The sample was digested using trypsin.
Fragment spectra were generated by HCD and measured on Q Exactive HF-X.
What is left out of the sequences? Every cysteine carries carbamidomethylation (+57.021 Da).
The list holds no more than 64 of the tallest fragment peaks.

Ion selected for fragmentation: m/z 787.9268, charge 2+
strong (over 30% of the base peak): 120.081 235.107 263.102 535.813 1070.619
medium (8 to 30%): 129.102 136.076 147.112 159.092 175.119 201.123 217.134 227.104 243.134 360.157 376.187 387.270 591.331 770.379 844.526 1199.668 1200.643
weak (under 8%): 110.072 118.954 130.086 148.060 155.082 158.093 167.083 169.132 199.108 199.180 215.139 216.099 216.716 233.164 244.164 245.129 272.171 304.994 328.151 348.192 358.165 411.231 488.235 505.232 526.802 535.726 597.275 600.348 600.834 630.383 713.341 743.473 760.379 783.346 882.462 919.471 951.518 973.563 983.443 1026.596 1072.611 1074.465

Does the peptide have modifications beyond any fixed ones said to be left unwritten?
The answer is no.

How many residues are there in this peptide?
13 residues long.

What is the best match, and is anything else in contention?
DFLEPETIKDLVR
Confidence: 99%

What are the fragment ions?
120.081 imm. F, 158.093 y1-NH3, 175.119 y1, 199.108 internal EP-CO, 215.139 internal TI, 227.104 internal EP, 235.107 a2, 243.134 internal LE, 263.102 b2, 328.151 internal PET, 348.192 a3, 376.187 b3, 387.270 y3, 505.232 b4, 526.802 y9-H2O²⁺, 535.813 y9²⁺, 591.331 y10-H2O²⁺, 630.383 y5, 743.473 y6, 844.526 y7, 973.563 y8, 1070.619 y9, 1199.668 y10